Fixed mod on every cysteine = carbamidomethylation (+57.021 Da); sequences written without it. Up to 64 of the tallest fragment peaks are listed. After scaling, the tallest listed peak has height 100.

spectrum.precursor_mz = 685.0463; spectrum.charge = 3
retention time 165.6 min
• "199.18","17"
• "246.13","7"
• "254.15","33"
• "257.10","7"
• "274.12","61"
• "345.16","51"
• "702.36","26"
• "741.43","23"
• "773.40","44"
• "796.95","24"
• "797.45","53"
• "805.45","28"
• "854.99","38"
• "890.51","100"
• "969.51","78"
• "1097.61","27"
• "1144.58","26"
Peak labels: 797.45 y7; 969.51 y9; 1097.61 y10; 741.43 y14++; 805.45 y15++; 854.99 y16++; 890.51 y17++; 274.12 b2; 345.16 b3; 796.95 y15-NH3++; 246.13 a2
Best candidate: LCAVQLASLKGDLPGNLQR (90%)
Chemical formula: C88H153N27O27S | Calculated mass: 2052.1150 Da | Matched intensity: 76% | Species: Pseudomonas putida | Precursor neutral mass: 2052.117 Da | Residues the ladder does not order: L1-C2, L6-L9, G11-D12, L13-R19

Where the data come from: The specimen is from Pseudomonas putida KT2440. Recorded for this sample: strain: PaW85 (KT2440 isogenic); material: whole cells; genotype: truA deletion; medium: M9 glucose + casamino acids; time: mid-log phase. Protein digestion was performed with trypsin. Mass spectrometer used: LTQ Orbitrap XL.